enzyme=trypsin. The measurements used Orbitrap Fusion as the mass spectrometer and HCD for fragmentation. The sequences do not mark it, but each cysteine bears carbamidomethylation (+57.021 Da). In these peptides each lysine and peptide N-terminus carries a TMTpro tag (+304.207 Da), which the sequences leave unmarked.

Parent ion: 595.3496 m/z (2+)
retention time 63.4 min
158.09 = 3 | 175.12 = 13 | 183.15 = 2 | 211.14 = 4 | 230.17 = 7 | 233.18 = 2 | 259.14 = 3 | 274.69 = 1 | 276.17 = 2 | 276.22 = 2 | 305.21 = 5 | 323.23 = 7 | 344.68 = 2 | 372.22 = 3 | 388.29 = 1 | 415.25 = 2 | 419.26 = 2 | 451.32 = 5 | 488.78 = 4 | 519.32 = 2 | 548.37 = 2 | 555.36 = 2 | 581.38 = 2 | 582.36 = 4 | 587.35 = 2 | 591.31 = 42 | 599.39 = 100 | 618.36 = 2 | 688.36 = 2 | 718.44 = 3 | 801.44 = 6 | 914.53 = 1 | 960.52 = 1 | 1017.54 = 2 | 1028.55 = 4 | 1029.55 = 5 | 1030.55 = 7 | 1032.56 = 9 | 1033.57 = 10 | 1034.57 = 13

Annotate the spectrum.
y1 +R at 175.12 | y2 +T at 276.17 | y5 +PLL at 599.39 | b1 +N at 419.26 | b3 +GD at 591.31 | b4 +P at 688.36 | b5 +L at 801.44 | b6 +L at 914.53 | y1-NH3 at 158.09 | y2-NH3 at 259.14 | y3-NH3 at 372.22 | y5-H2O at 581.38 | y5-NH3 at 582.36 | internal PL-CO at 183.15 | internal PL at 211.14 | tag ion at 305.21

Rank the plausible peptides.
NGDPLLTR (prob. 99%)